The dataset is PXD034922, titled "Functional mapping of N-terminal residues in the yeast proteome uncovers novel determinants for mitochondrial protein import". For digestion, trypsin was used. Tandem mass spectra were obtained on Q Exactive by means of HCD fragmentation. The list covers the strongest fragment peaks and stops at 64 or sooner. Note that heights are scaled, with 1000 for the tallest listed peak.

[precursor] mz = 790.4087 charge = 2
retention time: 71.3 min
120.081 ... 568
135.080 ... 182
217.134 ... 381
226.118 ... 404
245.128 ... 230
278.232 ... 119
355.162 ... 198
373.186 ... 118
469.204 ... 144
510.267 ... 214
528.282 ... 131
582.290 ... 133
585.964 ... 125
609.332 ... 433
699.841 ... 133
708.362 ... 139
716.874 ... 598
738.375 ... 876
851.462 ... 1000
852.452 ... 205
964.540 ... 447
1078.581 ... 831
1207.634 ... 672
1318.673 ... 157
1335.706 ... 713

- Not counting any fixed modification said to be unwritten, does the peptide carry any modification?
  No, none.

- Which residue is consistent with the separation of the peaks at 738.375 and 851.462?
  For a gap of 113.087, the match is leucine or isoleucine (L/I), with residue mass 113.084.

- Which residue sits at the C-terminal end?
  Arginine, R.

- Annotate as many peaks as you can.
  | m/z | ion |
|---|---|
| 510.267 | y4 |
| 609.332 | y5 +V |
| 738.375 | y6 +E |
| 851.462 | y7 +I |
| 964.540 | y8 +L |
| 1078.581 | y9 +N |
| 1207.634 | y10 +E |
| 1335.706 | y11 +Q |
| 716.874 | y12++ +P |
| 245.128 | b2 +FP |
| 373.186 | b3 +Q |
| 1318.673 | b11 |
| 708.362 | y12-NH3++ |
| 217.134 | a2 |
| 226.118 | int PQ |
| 355.162 | int PQE |
| 469.204 | int PQEN |
| 582.290 | int PQENL |
| 120.081 | immonium F |

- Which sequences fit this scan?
  FPQENLIEVFTSR
ID confidence: confident, 99%
Next best: none

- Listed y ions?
  y4, y5, y6, y7, y8, y9, y10, y11 and y12.

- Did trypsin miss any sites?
  Count: 0.